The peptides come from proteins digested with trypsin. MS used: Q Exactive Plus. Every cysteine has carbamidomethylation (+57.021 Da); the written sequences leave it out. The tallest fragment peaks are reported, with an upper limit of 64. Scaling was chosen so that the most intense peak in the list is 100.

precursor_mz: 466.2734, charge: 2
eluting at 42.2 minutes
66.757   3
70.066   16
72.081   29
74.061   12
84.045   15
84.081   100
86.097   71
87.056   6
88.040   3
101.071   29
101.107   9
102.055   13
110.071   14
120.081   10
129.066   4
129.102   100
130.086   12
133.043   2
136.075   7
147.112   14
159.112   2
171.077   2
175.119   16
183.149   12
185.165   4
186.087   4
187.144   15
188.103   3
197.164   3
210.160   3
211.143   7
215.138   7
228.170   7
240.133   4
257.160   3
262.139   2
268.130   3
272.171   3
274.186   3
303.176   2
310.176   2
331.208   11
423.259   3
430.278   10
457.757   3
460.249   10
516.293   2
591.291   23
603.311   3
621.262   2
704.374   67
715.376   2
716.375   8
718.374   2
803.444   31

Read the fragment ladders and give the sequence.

A precursor at m/z 466.2734 with charge 2+ means a neutral mass of 930.532 Da.

y ladder, starting at 19.018 for water plus a proton, read from the C-terminus:
y1 175.119: +156.101 = R
y2 274.186: +99.067 = V
y3 331.208: +57.022 = G
y4 460.249: +129.041 = E
y5 591.291: +131.042 = M
y6 704.374: +113.083 = L/I
y7 803.444: +99.070 = V
End of the y ladder to MH+: 128.10 = K

With a calculated mass of 930.532 Da, KVLMEGVR is the matched peptide. The masses do not tell L from I, so that choice is not read from the ladders.

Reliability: 0.99
Interpreted peaks: 84.081 is K-NH3 immonium, 86.097 is L/I immonium, 704.374 is y6, 803.444 is y7, 72.081 is V immonium, 591.291 is y5, 175.119 is y1, 84.045 is E-H2O immonium, 102.055 is E immonium, 331.208 is y3, 460.249 is y4, 101.107 is a1, 211.143 is b2-NH3, 228.170 is b2, 457.757 is precursor-NH3^2, 210.160 is b2-H2O, 274.186 is y2, 257.160 is y2-NH3